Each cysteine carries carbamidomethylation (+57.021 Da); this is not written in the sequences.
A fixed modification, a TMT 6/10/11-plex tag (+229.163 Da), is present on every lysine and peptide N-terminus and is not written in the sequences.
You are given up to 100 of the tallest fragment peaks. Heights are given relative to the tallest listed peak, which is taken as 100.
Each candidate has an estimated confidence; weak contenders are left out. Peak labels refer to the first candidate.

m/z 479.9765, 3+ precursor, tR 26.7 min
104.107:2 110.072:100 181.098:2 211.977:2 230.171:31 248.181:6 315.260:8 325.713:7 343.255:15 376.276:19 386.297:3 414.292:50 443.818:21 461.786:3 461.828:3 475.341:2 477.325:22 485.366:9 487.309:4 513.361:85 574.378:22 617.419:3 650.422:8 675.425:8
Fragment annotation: 376.276 (y1 +K) | 477.325 (y2 +T) | 574.378 (y3 +P) | 675.425 (y4 +T) | 343.255 (b1 +I) | 414.292 (b2 +A) | 513.361 (b3 +V) | 650.422 (b4 +H) | 325.713 (b4^2+) | 315.260 (a1) | 386.297 (a2) | 485.366 (a3) | 110.072 (Imm-H) | 230.171 (intact tag)
Candidates:
* IAVHLTPTK, firm, 99%
Bond coverage: 8 of 8
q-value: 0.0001
Protein: Cellular retinol-binding protein type II (rbp2b, Q6IVM1)
Protein positions: 33-41
Organism: Danio rerio

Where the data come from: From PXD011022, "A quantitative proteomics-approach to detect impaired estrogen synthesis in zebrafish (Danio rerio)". The sample under study is from Danio rerio. Experimental condition: material: liver; time: 21 days exposure. Proteolysis: trypsin. Spectra from Q Exactive.